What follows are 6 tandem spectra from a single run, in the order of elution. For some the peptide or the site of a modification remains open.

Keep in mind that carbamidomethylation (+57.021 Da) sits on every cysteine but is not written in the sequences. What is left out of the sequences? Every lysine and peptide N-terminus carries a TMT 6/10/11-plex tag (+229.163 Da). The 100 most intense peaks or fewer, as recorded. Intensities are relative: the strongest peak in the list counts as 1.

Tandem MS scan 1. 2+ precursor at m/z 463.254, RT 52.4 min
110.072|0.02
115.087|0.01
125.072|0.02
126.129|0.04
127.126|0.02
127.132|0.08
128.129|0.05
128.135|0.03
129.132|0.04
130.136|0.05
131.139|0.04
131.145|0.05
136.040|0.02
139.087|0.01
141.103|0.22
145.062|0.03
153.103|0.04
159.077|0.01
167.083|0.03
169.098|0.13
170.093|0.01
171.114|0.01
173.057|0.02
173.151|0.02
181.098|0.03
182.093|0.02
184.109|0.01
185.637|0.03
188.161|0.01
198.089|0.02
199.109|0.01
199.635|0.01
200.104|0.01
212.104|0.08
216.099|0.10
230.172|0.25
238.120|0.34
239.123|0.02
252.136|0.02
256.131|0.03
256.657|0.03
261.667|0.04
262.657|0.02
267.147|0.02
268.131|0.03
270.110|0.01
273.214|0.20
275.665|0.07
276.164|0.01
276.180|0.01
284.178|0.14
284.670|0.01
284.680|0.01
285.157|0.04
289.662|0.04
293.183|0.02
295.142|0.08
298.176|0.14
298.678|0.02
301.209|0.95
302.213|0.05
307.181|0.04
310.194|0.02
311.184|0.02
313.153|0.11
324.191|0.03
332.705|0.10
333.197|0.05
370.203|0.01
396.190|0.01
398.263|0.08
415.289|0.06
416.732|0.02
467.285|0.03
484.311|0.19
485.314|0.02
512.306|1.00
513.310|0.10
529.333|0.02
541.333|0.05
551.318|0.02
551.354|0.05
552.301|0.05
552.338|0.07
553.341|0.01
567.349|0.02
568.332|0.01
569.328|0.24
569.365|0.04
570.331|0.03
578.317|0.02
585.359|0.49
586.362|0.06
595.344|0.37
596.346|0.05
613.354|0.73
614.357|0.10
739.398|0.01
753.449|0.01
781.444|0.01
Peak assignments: nothing assigned
Top hit: unknown

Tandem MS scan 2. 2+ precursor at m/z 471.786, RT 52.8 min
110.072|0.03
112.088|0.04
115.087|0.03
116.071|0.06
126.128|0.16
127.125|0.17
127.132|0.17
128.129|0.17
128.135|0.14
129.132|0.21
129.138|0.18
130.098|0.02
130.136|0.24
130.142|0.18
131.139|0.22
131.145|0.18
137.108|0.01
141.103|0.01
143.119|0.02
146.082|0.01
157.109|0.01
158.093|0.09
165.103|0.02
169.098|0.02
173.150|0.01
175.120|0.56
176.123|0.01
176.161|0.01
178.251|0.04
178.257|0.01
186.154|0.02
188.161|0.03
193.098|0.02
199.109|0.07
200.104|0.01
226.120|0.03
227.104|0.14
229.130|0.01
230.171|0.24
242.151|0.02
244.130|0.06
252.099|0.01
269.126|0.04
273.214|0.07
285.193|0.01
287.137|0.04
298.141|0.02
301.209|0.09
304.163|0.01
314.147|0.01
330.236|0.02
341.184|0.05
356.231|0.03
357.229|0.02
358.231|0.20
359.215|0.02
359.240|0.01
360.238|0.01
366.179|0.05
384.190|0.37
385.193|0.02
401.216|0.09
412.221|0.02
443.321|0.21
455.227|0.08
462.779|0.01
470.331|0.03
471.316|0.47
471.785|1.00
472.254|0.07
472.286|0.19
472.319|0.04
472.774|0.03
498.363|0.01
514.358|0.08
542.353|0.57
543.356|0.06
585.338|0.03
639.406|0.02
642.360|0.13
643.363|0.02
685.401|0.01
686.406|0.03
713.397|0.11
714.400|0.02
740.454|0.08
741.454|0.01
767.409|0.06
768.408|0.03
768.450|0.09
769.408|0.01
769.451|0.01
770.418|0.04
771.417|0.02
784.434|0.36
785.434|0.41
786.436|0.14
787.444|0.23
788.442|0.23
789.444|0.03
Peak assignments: y1 = 175.120, y2 = 304.163, y3 = 401.216, y5 = 585.338, y6 = 642.360, b1 = 301.209, b2 = 358.231, b4 = 542.353, b5 = 639.406, b6 = 768.450, y1-H2O = 157.109, y1-NH3 = 158.093, y2-NH3 = 287.137, y3-NH3 = 384.190, y4-NH3 = 455.227, a1 = 273.214, a2 = 330.236, a3 = 443.321, a4 = 514.358, a6 = 740.454, precursor-H2O(2+) = 462.779, precursor(2+) = 471.785, internal AP-CO = 141.103, internal AP = 169.098, internal PE-CO = 199.109, internal PE = 227.104, internal GIA = 242.151, internal APE = 298.141, imm. R-NH3 = 112.088, tag ion = 230.171, tag reporter = 126.128, tag reporter = 127.125, tag reporter = 127.132, tag reporter = 128.129, tag reporter = 128.135, tag reporter = 129.132, tag reporter = 129.138, tag reporter = 130.136, tag reporter = 130.142, tag reporter = 131.139, tag reporter = 131.145, y1 13C = 176.123, y3-NH3 13C = 385.193, precursor(2+) 13C = 472.286, b4 13C = 543.356, y6 13C = 643.363, a6 13C = 741.454, b6 13C = 769.451
Top hit: AGIAPER
Reliability: 30%
Lower-ranked matches: none

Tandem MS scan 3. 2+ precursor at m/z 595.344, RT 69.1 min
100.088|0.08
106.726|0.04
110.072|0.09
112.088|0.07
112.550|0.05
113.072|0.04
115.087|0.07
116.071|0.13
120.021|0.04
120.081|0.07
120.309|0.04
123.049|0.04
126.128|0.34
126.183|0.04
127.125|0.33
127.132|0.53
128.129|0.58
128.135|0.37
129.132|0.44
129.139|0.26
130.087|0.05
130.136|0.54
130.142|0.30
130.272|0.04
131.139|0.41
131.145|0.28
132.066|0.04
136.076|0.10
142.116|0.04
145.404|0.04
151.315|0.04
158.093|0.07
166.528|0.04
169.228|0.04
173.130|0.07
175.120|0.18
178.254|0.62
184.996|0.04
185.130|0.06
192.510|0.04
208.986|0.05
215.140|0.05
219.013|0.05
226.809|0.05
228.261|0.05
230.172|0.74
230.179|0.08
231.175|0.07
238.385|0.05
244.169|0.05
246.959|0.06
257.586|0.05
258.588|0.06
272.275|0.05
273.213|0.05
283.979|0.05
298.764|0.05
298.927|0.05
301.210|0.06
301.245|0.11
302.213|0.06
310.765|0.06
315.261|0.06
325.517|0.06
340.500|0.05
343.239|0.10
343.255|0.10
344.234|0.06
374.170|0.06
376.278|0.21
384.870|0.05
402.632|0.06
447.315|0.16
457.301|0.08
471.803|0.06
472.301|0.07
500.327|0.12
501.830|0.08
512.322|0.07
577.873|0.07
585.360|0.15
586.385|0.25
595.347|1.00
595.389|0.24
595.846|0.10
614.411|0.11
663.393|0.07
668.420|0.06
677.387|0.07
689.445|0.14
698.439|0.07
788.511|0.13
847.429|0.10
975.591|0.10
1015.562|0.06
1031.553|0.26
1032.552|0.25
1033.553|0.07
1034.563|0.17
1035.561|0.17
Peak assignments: y1 = 175.120, y7 = 847.429, b1 = 343.255, b2 = 457.301, b3 = 585.360, b4 = 698.439, b7 = 1015.562, y1-NH3 = 158.093, y3-NH3 = 374.170, a1 = 315.261, precursor(2+) = 595.347, imm. R-NH3 = 112.088, tag ion = 230.172, tag reporter = 126.128, tag reporter = 127.125, tag reporter = 127.132, tag reporter = 128.129, tag reporter = 128.135, tag reporter = 129.132, tag reporter = 129.139, tag reporter = 130.136, tag reporter = 130.142, tag reporter = 131.139, tag reporter = 131.145, tag ion 13C = 231.175, precursor(2+) 13C = 595.846
Top hit: LNQLTSER
Reliability: 55%
Lower-ranked matches: none

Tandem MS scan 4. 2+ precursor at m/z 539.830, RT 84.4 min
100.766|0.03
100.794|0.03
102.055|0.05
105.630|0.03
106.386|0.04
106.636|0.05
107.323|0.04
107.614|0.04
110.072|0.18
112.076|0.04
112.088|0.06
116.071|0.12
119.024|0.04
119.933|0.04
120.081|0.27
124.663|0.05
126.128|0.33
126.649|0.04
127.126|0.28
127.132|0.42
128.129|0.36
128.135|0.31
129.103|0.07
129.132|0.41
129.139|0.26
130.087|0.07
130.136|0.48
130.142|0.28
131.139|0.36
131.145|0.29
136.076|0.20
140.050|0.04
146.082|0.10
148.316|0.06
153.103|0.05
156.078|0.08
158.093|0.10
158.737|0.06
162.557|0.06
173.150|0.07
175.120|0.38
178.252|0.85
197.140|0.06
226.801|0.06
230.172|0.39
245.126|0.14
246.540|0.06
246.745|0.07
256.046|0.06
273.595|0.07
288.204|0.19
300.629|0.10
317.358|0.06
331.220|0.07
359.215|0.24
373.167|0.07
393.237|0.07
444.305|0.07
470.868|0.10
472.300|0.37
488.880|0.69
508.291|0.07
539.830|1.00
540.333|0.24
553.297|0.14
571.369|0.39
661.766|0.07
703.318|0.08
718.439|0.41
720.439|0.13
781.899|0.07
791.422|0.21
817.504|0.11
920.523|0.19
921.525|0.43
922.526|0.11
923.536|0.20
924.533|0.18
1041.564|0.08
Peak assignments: y1 = 175.120, y4 = 508.291, y6 = 720.439, b1 = 359.215, b2 = 472.300, b3 = 571.369, b4 = 718.439, b5 = 817.504, y1-NH3 = 158.093, y2-NH3 = 245.126, a1 = 331.220, a2 = 444.305, precursor(2+) = 539.830, imm. E = 102.055, imm. R-NH3 = 112.088, imm. F = 120.081, tag ion = 230.172, tag reporter = 126.128, tag reporter = 127.126, tag reporter = 127.132, tag reporter = 128.129, tag reporter = 128.135, tag reporter = 129.132, tag reporter = 129.139, tag reporter = 130.136, tag reporter = 130.142, tag reporter = 131.139, tag reporter = 131.145, precursor(2+) 13C = 540.333
Top hit: ELVFVSR
Reliability: 80%
Lower-ranked matches: none

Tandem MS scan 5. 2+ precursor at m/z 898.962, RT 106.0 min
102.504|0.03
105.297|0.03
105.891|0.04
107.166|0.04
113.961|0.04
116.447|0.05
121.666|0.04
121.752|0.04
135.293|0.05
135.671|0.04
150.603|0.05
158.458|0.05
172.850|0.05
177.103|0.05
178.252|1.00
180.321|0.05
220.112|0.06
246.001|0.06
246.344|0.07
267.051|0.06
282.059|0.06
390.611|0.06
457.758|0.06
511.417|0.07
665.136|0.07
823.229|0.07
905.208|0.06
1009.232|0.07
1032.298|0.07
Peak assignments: nothing assigned
Top hit: unassigned

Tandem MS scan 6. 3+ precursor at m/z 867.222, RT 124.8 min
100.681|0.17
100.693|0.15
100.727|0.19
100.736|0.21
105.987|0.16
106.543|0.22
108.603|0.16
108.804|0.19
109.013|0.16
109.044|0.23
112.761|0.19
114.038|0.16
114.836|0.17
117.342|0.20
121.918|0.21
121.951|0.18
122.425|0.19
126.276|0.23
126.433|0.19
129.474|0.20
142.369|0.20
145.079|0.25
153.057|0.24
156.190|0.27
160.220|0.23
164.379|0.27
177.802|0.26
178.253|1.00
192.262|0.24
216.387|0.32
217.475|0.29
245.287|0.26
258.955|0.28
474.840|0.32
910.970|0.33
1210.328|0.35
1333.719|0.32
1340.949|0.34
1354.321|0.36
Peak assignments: nothing assigned
Top hit: no confident match

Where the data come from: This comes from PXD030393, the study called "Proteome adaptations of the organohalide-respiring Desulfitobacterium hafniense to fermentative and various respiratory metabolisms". Sample source (organism): Desulfitobacterium hafniense DCB-2. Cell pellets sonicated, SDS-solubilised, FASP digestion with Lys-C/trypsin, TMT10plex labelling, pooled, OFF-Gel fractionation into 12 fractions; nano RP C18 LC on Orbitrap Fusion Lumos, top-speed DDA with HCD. Proteins were digested with trypsin. Note that the data were acquired on Orbitrap Fusion Lumos with HCD fragmentation.